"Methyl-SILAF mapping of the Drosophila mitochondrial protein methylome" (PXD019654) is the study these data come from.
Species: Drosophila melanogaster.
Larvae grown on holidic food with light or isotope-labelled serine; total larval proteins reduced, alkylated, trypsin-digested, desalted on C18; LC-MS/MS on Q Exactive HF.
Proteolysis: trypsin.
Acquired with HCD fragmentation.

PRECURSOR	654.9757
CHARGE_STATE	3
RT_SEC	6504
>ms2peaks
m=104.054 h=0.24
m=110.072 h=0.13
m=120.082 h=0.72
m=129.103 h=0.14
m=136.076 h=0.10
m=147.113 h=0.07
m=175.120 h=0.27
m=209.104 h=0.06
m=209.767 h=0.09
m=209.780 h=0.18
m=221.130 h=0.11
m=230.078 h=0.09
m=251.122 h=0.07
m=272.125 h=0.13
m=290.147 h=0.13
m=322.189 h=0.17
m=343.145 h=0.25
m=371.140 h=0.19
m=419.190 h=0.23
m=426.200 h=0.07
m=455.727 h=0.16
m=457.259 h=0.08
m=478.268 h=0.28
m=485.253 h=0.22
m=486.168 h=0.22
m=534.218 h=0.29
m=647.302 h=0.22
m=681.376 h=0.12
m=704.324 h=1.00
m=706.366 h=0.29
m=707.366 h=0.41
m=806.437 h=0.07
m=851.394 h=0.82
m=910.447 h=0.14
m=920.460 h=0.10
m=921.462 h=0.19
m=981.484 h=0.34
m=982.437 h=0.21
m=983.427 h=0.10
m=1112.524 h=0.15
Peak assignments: y1 +R (175.120); y2 +D (290.147); y3 +E (419.190); y4 +D (534.218); y5 +L (647.302); y6 +G (704.324); y7 +F (851.394); y7^2 (426.200); y8 +M (982.437); b3 +LAH (322.189); b4 +Y (485.253); b6 +PV (681.376); b8 +ND (910.447); b8^2 (455.727); b9 +A (981.484); b10 +M (1112.524); a4 (457.259); internal-AH (209.104); internal-ND (230.078); immonium M (104.054); immonium H (110.072); immonium F (120.082); immonium Y (136.076)
Ranked matches: {"LAHYPVNDAMFGLDEDR": 0.99}
Modified residues: none
Elemental formula: C86H127N23O28S
Explained intensity: 67%
Cleavages seen: 12 of 16
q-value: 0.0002
Protein match: Isovaleryl-CoA dehydrogenase, mitochondrial (Ivd, Q9VSL9)
Protein's organism: Drosophila melanogaster
Measured neutral mass: 1961.905 Da
Peptide ends: one end was not made by the enzyme
Order taken from the database: L1-H3, P5-V6, N7-D8